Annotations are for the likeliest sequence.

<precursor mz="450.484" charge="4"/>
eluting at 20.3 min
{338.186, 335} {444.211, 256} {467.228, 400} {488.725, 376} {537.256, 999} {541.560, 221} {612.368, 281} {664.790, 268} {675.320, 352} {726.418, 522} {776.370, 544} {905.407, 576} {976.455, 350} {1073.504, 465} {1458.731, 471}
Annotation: {"338.19": "y2", "467.23": "y3", "675.32": "y5", "776.37": "y6", "905.41": "y7", "976.46": "y8", "488.73": "y8 2+", "1073.50": "y9", "537.26": "y9 2+", "612.37": "b6", "726.42": "b7", "444.21": "y7-H2O 2+"}
Sequence: GIIKAENPAETAHEYR (99%)
Mods: none | Chemical formula: C78H123N23O26 | Cleavages seen: 8 of 15 | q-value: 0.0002

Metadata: The sample comes from Arabidopsis thaliana. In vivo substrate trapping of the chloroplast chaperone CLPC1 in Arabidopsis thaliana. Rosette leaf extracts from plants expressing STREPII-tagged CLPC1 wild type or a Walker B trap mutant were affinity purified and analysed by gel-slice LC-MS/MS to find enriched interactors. Sample details: material: rosette leaf, StrepTactin affinity eluate. The digest was prepared with trypsin. Run on Q Exactive.